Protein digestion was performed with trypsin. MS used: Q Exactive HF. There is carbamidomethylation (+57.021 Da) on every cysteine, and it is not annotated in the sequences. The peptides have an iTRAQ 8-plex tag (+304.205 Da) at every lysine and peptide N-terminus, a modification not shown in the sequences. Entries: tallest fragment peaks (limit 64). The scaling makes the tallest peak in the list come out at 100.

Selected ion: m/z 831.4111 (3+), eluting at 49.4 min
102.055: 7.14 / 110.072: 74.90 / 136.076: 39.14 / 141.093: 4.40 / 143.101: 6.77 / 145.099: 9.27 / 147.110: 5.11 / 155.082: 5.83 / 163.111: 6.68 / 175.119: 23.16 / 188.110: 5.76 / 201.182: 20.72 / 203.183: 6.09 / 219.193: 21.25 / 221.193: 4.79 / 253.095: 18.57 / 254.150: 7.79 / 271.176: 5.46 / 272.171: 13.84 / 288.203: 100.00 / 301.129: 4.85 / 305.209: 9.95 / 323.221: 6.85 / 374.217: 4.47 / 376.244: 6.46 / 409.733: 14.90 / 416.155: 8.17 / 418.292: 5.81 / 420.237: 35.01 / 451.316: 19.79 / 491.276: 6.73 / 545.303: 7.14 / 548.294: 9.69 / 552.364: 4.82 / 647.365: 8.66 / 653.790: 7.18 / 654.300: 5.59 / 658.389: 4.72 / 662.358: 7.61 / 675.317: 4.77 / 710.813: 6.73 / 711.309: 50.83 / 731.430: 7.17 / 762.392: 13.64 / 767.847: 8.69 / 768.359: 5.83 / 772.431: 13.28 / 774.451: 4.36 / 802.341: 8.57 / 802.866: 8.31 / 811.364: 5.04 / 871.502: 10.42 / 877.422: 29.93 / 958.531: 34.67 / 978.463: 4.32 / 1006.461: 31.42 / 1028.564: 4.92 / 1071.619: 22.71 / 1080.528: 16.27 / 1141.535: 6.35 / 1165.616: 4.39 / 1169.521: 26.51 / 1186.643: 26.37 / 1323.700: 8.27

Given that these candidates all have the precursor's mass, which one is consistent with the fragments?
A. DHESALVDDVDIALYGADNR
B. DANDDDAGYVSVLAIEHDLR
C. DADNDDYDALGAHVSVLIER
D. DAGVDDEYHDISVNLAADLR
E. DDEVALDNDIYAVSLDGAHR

Option: D; peptide: DAGVDDEYHDISVNLAADLR.

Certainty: almost certain
Fragment assignments: y2 at 288.203 | imm H at 110.072 | b10^2 at 711.309 | imm Y at 136.076 | b1 at 420.237 | y9 at 958.531 | b7 at 1006.461 | b6 at 877.422 | b8 at 1169.521 | y11 at 1186.643 | y1 at 175.119 | y10 at 1071.619 | internal HD at 253.095 | b5 at 762.392 | y7 at 772.431 | y8 at 871.502 | b3 at 548.294 | b11^2 at 767.847 | b4 at 647.365 | y12 at 1323.700 | internal YHD at 416.155 | y12^2 at 662.358 | b9^2 at 653.790 | imm E at 102.055 | y5 at 545.303 | b2 at 491.276 | a8 at 1141.535 | y2-17 at 271.176 | b12^2 at 811.364 | internal YH at 301.129 | y6 at 658.389 | a7 at 978.463